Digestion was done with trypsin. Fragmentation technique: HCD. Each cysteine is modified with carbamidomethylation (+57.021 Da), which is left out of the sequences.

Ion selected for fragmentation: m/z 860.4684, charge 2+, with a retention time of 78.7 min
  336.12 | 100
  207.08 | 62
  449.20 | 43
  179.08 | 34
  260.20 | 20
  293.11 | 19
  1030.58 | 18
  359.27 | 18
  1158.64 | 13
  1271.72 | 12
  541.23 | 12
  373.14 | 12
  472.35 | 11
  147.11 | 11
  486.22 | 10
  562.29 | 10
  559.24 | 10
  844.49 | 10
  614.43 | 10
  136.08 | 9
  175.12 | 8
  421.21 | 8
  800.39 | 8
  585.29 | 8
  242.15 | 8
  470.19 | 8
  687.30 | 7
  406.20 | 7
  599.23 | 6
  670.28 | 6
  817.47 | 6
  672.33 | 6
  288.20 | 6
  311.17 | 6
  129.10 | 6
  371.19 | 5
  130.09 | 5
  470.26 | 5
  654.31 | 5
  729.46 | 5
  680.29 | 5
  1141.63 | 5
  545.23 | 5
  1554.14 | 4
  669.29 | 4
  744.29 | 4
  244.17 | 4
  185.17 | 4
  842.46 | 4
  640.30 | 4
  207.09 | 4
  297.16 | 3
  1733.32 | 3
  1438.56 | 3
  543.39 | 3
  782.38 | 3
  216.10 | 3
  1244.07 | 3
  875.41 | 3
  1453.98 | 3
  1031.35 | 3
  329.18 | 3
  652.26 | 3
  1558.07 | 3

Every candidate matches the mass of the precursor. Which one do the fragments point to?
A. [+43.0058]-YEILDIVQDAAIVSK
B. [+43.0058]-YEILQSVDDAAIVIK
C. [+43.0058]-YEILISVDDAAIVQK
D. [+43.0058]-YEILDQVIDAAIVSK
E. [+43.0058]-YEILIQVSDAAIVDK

Answer: B

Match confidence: high
Marked peaks: 129.10 -> y1-H2O, 130.09 -> y1-NH3, 136.08 -> imm. Y, 147.11 -> y1, 179.08 -> a1, 207.08 -> b1, 216.10 -> internal-QS, 242.15 -> internal-LQ, 260.20 -> y2, 311.17 -> internal-LQS-H2O, 329.18 -> internal-LQS, 336.12 -> b2, 359.27 -> y3, 371.19 -> internal-DAAI, 373.14 -> internal-DDAA, 421.21 -> a3, 449.20 -> b3, 472.35 -> y4, 543.39 -> y5, 562.29 -> b4, 614.43 -> y6, 672.33 -> b5-H2O, 729.46 -> y7, 844.49 -> y8, 1030.58 -> y10, 1141.63 -> y11-NH3, 1158.64 -> y11, 1271.72 -> y12